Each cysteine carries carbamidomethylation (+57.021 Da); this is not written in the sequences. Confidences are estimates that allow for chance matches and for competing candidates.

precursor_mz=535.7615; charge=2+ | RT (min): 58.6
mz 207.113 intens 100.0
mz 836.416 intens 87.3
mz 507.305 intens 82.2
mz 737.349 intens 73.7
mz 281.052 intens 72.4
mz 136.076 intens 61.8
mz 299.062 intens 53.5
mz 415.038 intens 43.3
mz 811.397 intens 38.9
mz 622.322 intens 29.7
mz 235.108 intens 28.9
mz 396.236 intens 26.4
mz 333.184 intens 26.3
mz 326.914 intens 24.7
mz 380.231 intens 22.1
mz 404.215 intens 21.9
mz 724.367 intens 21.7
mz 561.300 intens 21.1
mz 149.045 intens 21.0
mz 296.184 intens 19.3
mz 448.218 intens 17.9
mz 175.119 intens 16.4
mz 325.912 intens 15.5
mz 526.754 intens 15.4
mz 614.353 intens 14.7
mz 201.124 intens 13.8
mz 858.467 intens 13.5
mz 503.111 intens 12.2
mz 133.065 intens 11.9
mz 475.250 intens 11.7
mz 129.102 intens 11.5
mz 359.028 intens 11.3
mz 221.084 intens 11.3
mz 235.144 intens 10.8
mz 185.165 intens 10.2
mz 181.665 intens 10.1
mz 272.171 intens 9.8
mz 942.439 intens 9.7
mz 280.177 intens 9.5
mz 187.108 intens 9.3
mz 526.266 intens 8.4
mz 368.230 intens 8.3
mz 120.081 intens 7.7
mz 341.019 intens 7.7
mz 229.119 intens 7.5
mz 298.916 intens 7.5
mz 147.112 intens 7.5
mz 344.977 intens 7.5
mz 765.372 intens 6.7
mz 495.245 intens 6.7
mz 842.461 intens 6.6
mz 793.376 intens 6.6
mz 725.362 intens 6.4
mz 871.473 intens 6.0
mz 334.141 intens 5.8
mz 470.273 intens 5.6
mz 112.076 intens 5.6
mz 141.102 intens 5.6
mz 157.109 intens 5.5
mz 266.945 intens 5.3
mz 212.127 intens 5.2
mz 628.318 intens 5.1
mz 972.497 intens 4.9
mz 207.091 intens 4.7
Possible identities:
- AYVDFAAGEK	0.99
Elemental formula: C49H71N11O16; Calculated mass: 1069.5080 Da; Mass error: +0.4 ppm; Share of listed intensity explained: 36%; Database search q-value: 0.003; Observed mass: 1069.508 Da; Termini: one end was not made by the enzyme
Explained peaks: {"207.113": "a2", "836.416": "y8", "737.349": "y7", "136.076": "imm Y", "622.322": "y6", "235.108": "b2", "404.215": "y4", "526.754": "precursor-H2O²⁺", "475.250": "y5", "129.102": "y1-H2O", "120.081": "imm F", "147.112": "y1", "334.141": "internal-DFA"}

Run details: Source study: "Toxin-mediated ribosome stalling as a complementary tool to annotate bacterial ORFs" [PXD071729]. The sample comes from Mycobacterium tuberculosis H37Rv. Digestion: trypsin. The instrument used was Orbitrap Eclipse.